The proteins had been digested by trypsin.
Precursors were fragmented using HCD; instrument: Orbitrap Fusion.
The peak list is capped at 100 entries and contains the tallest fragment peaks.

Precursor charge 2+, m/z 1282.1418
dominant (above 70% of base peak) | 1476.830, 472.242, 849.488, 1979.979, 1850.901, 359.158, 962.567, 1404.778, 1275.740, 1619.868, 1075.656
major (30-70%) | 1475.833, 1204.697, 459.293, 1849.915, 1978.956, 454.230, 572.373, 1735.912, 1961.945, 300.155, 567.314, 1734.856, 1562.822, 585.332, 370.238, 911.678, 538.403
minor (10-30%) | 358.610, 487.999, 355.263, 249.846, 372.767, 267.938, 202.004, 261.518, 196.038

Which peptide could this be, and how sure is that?
#1 TAGQ[Deamidated]IIEDDGSAEAEIINYLAQIK (95%)

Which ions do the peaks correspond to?
- int(GQ[Deamidated]I), 300.155
- b4, 359.158
- b5-H2O, 454.230
- y4, 459.293
- b5, 472.242
- b6-H2O, 567.314
- y5, 572.373
- b6, 585.332
- y7, 849.488
- y8, 962.567
- y9, 1075.656
- y10, 1204.697
- y11, 1275.740
- y12, 1404.778
- y13, 1475.833
- y13+i, 1476.830
- y14, 1562.822
- y15, 1619.868
- y17, 1849.915
- y18-NH3, 1961.945
- y18, 1978.956

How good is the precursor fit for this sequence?
Error in ppm: -0.4 (calculated m/z 1282.1423).